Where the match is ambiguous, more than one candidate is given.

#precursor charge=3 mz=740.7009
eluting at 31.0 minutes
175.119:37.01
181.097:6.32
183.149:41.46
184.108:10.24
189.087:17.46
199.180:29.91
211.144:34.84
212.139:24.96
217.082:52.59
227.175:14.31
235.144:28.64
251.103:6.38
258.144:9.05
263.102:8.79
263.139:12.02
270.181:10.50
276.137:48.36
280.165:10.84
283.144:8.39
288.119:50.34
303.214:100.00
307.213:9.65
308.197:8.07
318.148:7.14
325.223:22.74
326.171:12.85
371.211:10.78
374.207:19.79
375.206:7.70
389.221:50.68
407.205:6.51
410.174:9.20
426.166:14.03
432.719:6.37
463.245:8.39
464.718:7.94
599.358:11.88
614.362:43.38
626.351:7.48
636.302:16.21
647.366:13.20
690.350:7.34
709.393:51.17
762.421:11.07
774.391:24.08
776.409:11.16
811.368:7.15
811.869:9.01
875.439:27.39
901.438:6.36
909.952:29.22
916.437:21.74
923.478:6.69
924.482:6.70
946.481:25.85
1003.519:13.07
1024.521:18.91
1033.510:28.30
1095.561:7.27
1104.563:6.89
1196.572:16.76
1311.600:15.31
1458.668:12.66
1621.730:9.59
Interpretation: M[Oxidation]KLPIYFDYSATC[Carbamidomethyl]PVDKR
P(correct): 99%
Mods: oxidation on M1 and carbamidomethylation on C13
Chemical formula: C100H154N24O29S2
Calculated monoisotopic mass: 2219.0755 Da
Mass error: +2.4 ppm
Matched intensity: 58%
Bonds covered: 13 of 17
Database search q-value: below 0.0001
Measured neutral mass: 2219.081 Da
Labelled peaks:
175.119 → y1
183.149 → internal LP-CO
211.144 → internal LP
212.139 → b2-CH4SO
251.103 → internal YS
263.102 → internal FD
276.137 → b2
303.214 → y2
325.223 → b3-CH4SO
371.211 → b3-H2O
374.207 → internal PIY
389.221 → b3
426.166 → internal YFD
599.358 → b5
614.362 → y5
636.302 → internal PIYFD
762.421 → b6
774.391 → y6
811.368 → y13++
811.869 → y13++ isotope
875.439 → y7
916.437 → y15++
946.481 → y8
1024.521 → b8
1033.510 → y9
1196.572 → y10
1311.600 → y11
1458.668 → y12
1621.730 → y13

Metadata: The sample originates from Aliivibrio salmonicida LFI1238. Conditions of this sample: strain: LFI1238; medium: minimal medium with 1% beta-chitin as sole carbon source; time: mid-exponential phase. Enzyme: trypsin. Acquired on Q Exactive with HCD.